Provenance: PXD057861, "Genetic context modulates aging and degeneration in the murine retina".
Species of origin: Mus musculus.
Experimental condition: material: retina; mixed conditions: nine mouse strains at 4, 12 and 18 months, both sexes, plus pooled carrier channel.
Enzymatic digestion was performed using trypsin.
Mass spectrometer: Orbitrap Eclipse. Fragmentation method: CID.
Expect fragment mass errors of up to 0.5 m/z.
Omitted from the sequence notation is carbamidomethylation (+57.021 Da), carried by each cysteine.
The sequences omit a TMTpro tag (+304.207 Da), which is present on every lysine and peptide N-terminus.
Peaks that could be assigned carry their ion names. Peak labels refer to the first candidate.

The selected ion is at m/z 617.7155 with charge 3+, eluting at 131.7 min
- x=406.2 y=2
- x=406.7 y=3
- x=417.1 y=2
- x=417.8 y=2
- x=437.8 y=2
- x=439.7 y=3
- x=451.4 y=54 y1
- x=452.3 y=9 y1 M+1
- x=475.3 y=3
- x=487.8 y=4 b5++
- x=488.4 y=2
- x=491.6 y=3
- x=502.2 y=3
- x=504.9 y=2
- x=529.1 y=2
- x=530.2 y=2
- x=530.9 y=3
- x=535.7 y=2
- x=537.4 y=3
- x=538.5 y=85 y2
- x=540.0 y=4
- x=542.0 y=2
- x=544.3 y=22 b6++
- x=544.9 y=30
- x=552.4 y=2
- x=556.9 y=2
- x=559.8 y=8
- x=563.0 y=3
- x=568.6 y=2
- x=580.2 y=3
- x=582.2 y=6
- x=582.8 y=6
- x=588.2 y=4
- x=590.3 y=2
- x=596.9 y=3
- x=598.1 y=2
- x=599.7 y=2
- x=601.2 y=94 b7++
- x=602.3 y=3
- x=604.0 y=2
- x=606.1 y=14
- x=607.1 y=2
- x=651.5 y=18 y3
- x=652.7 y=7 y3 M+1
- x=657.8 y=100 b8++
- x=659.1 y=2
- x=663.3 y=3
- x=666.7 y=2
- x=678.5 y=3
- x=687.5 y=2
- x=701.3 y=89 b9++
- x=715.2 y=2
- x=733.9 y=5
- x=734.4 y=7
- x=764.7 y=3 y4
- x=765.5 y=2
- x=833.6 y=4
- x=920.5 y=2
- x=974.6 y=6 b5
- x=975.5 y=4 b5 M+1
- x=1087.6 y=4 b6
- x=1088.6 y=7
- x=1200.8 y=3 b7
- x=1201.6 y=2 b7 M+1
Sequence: VYFPYLLISK (99%)
PTMs: only the fixed ones; Formula: C80[13C]14H145N13[15N]4O20; Intensity explained: 73%; Bonds covered: 5 of 9; From protein: DNA polymerase delta catalytic subunit (Pold1, P52431); Residues: 795-804